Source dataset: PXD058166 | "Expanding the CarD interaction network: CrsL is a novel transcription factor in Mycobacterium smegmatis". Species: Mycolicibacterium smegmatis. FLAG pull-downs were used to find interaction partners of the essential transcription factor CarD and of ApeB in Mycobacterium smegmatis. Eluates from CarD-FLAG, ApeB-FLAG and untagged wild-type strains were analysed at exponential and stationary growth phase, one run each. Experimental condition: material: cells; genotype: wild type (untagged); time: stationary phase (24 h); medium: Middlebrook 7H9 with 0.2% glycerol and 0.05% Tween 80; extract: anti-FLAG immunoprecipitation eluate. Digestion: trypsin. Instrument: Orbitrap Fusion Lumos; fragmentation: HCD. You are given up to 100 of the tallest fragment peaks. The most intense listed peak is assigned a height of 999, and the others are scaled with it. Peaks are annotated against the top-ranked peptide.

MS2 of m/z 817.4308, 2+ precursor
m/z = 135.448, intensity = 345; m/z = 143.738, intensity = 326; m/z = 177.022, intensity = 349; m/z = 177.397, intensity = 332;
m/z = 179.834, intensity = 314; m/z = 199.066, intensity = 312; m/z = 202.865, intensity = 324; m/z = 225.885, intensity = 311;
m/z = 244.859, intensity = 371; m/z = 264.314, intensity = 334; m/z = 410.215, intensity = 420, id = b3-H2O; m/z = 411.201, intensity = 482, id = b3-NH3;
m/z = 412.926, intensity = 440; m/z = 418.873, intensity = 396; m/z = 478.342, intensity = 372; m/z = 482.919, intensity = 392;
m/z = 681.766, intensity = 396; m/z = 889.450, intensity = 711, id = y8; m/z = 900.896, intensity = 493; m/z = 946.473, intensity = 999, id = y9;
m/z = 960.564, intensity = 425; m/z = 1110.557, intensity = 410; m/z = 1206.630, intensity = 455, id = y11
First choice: QWLLFGPFAGWSPK (tentative)
Neutral mass: 1632.847 Da